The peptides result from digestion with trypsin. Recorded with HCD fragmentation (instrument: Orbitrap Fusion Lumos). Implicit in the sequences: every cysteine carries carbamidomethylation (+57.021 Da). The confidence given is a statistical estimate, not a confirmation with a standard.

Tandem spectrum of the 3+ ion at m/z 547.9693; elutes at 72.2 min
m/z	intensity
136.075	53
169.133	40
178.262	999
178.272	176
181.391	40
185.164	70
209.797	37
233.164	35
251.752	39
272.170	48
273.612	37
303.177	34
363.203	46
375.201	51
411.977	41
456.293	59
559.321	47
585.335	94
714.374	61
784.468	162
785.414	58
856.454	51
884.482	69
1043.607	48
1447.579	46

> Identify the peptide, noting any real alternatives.
LAFLNVQAAEEALPR, very high

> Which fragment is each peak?
  272.170 y2
  456.293 y4
  585.335 y5
  714.374 y6
  785.414 y7
  856.454 y8
  559.321 b5

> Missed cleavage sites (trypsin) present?
There are none.

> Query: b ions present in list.
b5.

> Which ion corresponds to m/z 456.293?
The annotation at m/z 456.293 is y4, which stands for the last 4 residues (ALPR), charge 1+.

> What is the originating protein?
Glycerol-3-phosphate dehydrogenase (GPD2, A0A8I5NQ91, Papio anubis), residues 558 to 572.